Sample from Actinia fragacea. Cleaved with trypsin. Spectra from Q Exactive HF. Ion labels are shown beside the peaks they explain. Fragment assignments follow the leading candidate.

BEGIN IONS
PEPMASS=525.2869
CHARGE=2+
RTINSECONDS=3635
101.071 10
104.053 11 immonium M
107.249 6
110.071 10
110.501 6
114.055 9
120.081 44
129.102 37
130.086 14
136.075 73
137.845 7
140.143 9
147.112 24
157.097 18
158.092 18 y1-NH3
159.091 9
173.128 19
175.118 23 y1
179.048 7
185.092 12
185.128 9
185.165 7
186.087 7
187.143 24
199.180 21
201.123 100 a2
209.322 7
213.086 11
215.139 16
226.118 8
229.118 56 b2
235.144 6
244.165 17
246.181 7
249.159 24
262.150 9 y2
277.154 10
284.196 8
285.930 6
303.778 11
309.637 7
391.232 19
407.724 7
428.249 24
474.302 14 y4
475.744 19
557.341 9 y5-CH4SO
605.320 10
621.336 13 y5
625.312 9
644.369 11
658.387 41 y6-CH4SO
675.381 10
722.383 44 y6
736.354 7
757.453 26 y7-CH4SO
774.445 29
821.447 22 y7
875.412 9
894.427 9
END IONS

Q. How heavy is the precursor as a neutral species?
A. 1048.559 Da; that is (m/z − 1.00728) times 2.

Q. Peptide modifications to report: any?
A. Reportable modification: yes; oxidation on M5.

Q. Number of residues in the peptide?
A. The peptide is 9 residues long.

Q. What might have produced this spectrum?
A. DLVTM[+15.9949]VLSR (very strong)

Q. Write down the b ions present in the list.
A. b2.